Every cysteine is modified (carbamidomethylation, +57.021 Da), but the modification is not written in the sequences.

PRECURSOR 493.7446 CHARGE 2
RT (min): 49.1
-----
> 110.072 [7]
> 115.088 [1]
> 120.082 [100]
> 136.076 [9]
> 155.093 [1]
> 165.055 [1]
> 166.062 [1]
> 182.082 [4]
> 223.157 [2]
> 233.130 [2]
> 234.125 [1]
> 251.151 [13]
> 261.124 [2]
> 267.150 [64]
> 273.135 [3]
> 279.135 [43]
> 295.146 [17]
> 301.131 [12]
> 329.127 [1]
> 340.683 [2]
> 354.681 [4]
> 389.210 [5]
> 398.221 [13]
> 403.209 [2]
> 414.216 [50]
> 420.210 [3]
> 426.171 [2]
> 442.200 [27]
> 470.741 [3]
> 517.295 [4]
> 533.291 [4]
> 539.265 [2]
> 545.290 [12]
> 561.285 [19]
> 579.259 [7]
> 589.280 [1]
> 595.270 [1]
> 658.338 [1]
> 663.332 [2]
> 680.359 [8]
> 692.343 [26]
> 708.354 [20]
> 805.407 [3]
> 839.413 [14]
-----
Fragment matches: [(182.082, "y1"), (279.135, "y2"), (442.200, "y3"), (579.259, "y4"), (692.343, "y5"), (839.413, "y6"), (420.210, "y6++"), (295.146, "b2"), (545.290, "b4"), (708.354, "b5"), (354.681, "b5++"), (805.407, "b6"), (403.209, "b6++"), (261.124, "y2-H2O"), (267.150, "a2"), (517.295, "a4"), (680.359, "a5"), (223.157, "internal-IH-CO"), (251.151, "internal-IH"), (273.135, "internal-HY-CO"), (301.131, "internal-HY"), (398.221, "internal-FIH"), (414.216, "internal-IHY"), (561.285, "internal-FIHY"), (110.072, "imm(H)"), (120.082, "imm(F)"), (136.076, "imm(Y)")]
Top hit: FFIHYPY
Est. probability: 0.99
Mods: none
Chemical formula: C53H63N9O10
Precursor error: +4.9 ppm
Matched intensity: 94%
Bonds covered: 6 of 6
Precursor neutral mass: 985.475 Da
Residues the ladder does not order: none

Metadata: The sample under study is from Homo sapiens. Fragmentation used: HCD.